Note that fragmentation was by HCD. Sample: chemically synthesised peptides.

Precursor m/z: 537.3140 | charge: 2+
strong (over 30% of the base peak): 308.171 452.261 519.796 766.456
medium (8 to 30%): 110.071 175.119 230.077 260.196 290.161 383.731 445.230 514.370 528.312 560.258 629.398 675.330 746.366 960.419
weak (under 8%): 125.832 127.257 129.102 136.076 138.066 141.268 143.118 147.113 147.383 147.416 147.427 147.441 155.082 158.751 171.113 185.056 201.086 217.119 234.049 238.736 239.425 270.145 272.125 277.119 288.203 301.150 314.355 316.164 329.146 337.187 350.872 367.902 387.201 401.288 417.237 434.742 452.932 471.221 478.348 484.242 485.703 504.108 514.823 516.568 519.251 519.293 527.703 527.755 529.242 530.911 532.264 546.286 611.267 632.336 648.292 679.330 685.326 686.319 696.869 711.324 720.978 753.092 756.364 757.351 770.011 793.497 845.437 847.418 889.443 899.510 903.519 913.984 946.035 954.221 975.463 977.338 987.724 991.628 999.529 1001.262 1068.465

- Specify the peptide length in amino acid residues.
  Residue count: 9.

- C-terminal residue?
  Arginine (R)

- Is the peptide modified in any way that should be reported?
  No, there is none to report.

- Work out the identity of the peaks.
  y1 +R = 175.119, y2 +L = 288.203, y3 +L = 401.288, y4 +L = 514.370, y5 +D = 629.398, y6 +H = 766.456, y6²⁺ = 383.731, y7 +H = 903.519, y7²⁺ = 452.261, b2 +GL = 171.113, b3 +H = 308.171, b4 +H = 445.230, b5 +D = 560.258, b8 +LLL = 899.510, b3-H2O = 290.161, a2 = 143.118, a4 = 417.237, a5 = 532.264, precursor-H2O²⁺ = 528.312, H immonium = 110.071

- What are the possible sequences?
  {"GLHHDLLLR": "near certain"}

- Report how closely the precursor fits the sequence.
  m/z (calc) = 537.3144; error = -0.7 ppm.

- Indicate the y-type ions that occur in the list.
  y1, y2, y3, y4, y5, y6 and y7.

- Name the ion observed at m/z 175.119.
  It is y1 at m/z 175.119: the last residue (R), charge 1+.

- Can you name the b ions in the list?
  b2, b3, b4, b5 and b8.